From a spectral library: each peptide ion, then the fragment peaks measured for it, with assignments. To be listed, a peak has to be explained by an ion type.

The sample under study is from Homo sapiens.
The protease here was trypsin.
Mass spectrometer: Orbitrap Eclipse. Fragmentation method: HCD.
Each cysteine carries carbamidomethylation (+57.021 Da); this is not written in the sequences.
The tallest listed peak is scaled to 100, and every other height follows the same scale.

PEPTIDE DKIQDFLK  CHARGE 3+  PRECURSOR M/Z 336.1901
101.071 11 imm. Q
101.108 9 imm. K
120.081 93 imm. F
129.102 100 y1-H2O
130.086 47 y1-NH3
147.113 71 y1
204.136 3 y3++
226.119 31 b2-H2O
227.103 14 b2-NH3
233.165 10 FL-CO internal
235.108 28 DF-CO internal
242.186 9 y2-H2O
243.170 2 y2-NH3
244.129 38 b2
260.197 49 y2
261.159 4 FL internal
263.103 16 DF internal
329.218 5 a3
339.203 17 b3-H2O
340.186 6 b3-NH3
357.213 40 b3
407.265 32 y3
468.244 2 b4-NH3
485.271 1 b4
504.281 3 y4-H2O
505.265 3 y4-NH3
522.292 21 y4
583.272 8 b5-NH3
600.296 1 b5
633.324 10 y5-NH3
Confidence: 0.99